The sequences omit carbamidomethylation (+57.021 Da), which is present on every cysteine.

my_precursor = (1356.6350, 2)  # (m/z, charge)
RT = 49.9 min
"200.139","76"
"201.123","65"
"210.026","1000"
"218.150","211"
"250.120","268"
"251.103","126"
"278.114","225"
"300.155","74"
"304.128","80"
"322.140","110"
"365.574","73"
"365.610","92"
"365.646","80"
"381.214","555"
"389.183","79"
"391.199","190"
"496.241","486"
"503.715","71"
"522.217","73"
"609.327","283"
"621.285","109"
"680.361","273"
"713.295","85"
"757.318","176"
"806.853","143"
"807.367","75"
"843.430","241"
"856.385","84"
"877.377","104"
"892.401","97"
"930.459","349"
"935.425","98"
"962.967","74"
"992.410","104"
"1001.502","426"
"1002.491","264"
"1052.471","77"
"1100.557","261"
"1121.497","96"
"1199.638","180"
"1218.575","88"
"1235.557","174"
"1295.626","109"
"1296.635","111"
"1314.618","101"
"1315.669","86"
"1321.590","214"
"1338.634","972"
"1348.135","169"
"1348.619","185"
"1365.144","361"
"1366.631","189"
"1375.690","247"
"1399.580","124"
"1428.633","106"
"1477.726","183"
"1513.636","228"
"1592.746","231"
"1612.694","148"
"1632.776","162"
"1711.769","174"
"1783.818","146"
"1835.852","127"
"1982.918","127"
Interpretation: NYIN[Ammonia-loss]GGQFDKDYDVVASYAIDYAK (very low); else NYINGGQ[Ammonia-loss]FDKDYDVVASYAIDYAK (very low)
Observed mass: 2711.255 Da
Ions assigned (best match): 200.14 = y2-H2O+, 201.12 = y2-NH3+, 218.15 = y2+, 250.12 = a2+, 251.10 = internal SY, 278.11 = b2+, 300.16 = internal AID, 304.13 = internal ASY-H2O, 322.14 = internal ASY, 381.21 = y3+, 391.20 = b3+, 496.24 = y4+, 522.22 = internal DKDY, 609.33 = y5+, 680.36 = y6+, 713.30 = b7-NH3+, 757.32 = b13++, 806.85 = b14++, 843.43 = y7+, 856.39 = b15++, 877.38 = b8+, 930.46 = y8+, 935.43 = b17++, 992.41 = b9+, 1001.50 = y9+, 1052.47 = b19++, 1100.56 = y10+, 1199.64 = y11+, 1235.56 = b11+, 1296.64 = y12-H2O+, 1348.14 = parent-NH3++, 1477.73 = y13+, 1513.64 = b13+, 1592.75 = y14+, 1612.69 = b14+, 1711.77 = b15+, 1835.85 = y16+, 1982.92 = y17+

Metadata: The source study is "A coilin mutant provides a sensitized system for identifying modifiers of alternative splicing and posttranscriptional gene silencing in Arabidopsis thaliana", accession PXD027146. The origin of the sample is Arabidopsis thaliana. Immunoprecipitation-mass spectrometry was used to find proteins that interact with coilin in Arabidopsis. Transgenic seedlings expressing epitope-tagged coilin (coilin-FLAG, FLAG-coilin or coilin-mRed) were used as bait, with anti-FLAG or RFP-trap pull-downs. The sample: strain: Col-0; material: seedlings; time: 2 weeks old. enzyme=trypsin. Fragmentation by HCD; spectra measured on Q Exactive.